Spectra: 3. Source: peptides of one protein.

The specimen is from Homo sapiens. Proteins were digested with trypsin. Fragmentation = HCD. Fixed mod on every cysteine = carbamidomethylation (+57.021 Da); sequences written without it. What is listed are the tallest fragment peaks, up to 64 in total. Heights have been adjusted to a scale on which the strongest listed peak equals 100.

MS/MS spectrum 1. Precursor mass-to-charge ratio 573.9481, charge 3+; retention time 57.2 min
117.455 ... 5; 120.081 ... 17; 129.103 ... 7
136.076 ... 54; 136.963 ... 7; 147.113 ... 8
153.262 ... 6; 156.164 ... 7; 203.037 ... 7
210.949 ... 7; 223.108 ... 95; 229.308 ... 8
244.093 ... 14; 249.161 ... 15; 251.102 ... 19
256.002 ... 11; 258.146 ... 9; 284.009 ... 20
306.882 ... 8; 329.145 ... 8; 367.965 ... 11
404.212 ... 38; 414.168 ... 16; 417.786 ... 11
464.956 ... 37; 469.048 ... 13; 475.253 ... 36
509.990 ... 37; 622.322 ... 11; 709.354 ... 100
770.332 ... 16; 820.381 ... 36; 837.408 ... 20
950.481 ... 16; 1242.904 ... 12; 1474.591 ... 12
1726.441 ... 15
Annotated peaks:
m/z 709.354: y_7
m/z 223.108: a_2
m/z 136.076: immonium Y
m/z 404.212: y_4
m/z 820.381: y_8-NH3
m/z 475.253: y_5
m/z 837.408: y_8
m/z 251.102: b_2
m/z 120.081: immonium F
m/z 414.168: b_3
m/z 950.481: y_9
m/z 770.332: b_6
m/z 244.093: internal-NE
m/z 622.322: y_6
m/z 258.146: y_2-H2O
m/z 329.145: internal-AGAE
m/z 147.113: y_1
m/z 129.103: y_1-H2O
Proposed peptides:
* SYYLNEIQSFAGAEK (confident)

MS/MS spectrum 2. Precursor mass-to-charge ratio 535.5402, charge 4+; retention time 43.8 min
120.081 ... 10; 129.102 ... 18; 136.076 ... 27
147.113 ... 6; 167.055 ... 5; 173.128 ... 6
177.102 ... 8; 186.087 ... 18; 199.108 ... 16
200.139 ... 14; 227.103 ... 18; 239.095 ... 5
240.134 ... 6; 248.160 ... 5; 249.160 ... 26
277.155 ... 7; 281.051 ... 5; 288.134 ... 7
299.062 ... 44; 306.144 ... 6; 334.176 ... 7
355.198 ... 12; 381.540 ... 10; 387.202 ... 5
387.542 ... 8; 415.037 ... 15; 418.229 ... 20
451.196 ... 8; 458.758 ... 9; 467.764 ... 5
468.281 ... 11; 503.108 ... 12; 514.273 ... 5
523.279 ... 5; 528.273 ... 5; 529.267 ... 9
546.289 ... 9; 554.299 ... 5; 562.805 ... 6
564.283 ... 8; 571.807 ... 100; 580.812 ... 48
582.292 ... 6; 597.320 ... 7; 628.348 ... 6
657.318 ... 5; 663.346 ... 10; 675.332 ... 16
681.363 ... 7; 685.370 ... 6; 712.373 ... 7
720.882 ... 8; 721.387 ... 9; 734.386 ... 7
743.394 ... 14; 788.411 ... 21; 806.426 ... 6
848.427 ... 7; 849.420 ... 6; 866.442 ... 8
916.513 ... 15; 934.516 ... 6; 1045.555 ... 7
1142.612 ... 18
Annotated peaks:
m/z 571.807: y_10-H2O 2+
m/z 580.812: y_10 2+
m/z 136.076: immonium Y
m/z 249.160: a_2
m/z 418.229: y_4-H2O
m/z 227.103: internal-PE
m/z 1142.612: y_10-H2O
m/z 129.102: y_1-H2O
m/z 186.087: internal-AN
m/z 199.108: internal-PE-CO
m/z 675.332: y_6-H2O
m/z 916.513: y_8-H2O
m/z 355.198: internal-PEK
m/z 468.281: internal-IPEK
m/z 120.081: immonium F
m/z 663.346: b_6-H2O
m/z 458.758: y_8-H2O 2+
m/z 546.289: y_5-H2O
m/z 721.387: y_13-NH3 2+
m/z 720.882: y_13-H2O 2+
m/z 866.442: b_8
m/z 564.283: b_5-H2O
m/z 387.542: y_10 3+
m/z 1045.555: y_9-H2O
m/z 277.155: b_2
m/z 848.427: b_8-H2O
m/z 597.320: internal-PEKIE
m/z 334.176: b_3
m/z 734.386: b_7-H2O
m/z 681.363: b_6
m/z 288.134: internal-GFT-H2O
m/z 147.113: y_1
m/z 628.348: y_11-H2O 2+
m/z 306.144: internal-GFT
m/z 849.420: b_8-NH3
m/z 934.516: y_8
m/z 685.370: y_12-H2O 2+
m/z 806.426: y_7
m/z 582.292: b_5
m/z 523.279: y_9-H2O 2+
m/z 248.160: y_2
m/z 467.764: y_8 2+
m/z 554.299: a_5
Proposed peptides:
* LYGFTVANIPEKIEQTSTK (confident)

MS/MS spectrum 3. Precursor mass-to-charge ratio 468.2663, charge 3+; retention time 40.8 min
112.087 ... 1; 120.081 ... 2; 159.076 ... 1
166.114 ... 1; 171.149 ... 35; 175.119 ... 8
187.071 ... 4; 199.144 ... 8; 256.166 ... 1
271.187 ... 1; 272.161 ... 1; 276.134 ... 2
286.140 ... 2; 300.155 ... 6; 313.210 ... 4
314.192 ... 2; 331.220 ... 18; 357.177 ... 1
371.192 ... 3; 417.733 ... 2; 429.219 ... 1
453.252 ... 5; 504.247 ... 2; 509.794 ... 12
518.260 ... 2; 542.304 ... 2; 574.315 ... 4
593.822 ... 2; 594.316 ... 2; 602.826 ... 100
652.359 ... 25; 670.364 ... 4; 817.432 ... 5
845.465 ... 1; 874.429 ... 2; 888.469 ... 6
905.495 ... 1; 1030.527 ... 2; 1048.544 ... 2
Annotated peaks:
m/z 602.826: y_10 2+
m/z 171.149: a_2
m/z 652.359: y_11 2+
m/z 331.220: y_2
m/z 509.794: y_8 2+
m/z 199.144: b_2
m/z 175.119: y_1
m/z 888.469: y_7-NH3
m/z 300.155: internal-GEI
m/z 817.432: y_6-NH3
m/z 453.252: y_7 2+
m/z 574.315: y_9 2+
m/z 187.071: internal-GE
m/z 670.364: y_5-NH3
m/z 313.210: y_2-H2O
m/z 371.192: internal-GEIA
m/z 542.304: y_4-NH3
m/z 594.316: y_10-NH3 2+
m/z 417.733: y_6 2+
m/z 286.140: internal-VGE
m/z 276.134: internal-FQ
m/z 593.822: y_10-H2O 2+
m/z 314.192: y_2-NH3
m/z 120.081: immonium F
m/z 504.247: internal-FQLD
m/z 159.076: internal-GE-CO
m/z 429.219: y_3-NH3
m/z 357.177: internal-QLD
m/z 166.114: y_2 2+
m/z 256.166: b_3
m/z 112.087: immonium R-NH3
m/z 905.495: y_7
Proposed peptides:
* VVGEIAFQLDRR (confident)

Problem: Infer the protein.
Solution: Speriolin-like protein (SPATC1L, Q9H0A9).

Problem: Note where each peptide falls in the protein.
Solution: SYYLNEIQSFAGAEK (177-191), VVGEIAFQLDRR (195-206), LYGFTVANIPEKIEQTSTK (218-236).

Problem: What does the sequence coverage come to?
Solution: Coverage: 46 of 340 residues, 14%.